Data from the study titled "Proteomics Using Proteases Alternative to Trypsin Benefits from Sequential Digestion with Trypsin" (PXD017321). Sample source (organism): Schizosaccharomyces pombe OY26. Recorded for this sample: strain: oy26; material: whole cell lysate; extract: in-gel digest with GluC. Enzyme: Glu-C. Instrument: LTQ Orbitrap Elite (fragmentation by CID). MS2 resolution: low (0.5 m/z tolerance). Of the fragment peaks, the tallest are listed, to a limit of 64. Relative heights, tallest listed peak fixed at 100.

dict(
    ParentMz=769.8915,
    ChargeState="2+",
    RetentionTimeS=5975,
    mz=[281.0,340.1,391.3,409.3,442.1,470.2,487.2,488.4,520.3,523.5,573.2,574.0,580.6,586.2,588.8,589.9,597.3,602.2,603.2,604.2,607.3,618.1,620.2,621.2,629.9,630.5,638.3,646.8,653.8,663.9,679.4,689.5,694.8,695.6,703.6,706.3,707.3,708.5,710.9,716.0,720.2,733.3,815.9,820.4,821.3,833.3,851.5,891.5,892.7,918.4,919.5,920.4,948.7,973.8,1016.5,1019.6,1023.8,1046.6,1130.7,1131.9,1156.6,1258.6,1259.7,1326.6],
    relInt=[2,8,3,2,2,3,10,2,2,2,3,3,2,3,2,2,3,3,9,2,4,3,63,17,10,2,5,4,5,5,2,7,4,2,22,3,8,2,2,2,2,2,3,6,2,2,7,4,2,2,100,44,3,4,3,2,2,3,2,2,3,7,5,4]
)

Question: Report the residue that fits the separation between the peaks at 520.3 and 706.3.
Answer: The spacing comes out at 186.0. That corresponds to tryptophan (W), residue mass 186.1.

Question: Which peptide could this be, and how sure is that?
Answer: {"VIGIHWGGVPNEFN": "99%"}

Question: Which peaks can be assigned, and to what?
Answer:
y3 409.3
b5 520.3
y5-H2O 602.2
y5-NH3 603.2
y5-NH3 13C 604.2
y5 620.2
y5 13C 621.2
y12++ 663.9
b13++ 703.6
b6 706.3
b8 820.4
b8 13C 821.3
y8 833.3
a9 891.5
b9 919.5
b9 13C 920.4
b10 1016.5
y10 1156.6
y12 1326.6

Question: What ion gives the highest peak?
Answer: It is b9 at m/z 919.5: the first 9 residues (VIGIHWGGV), charge 1+.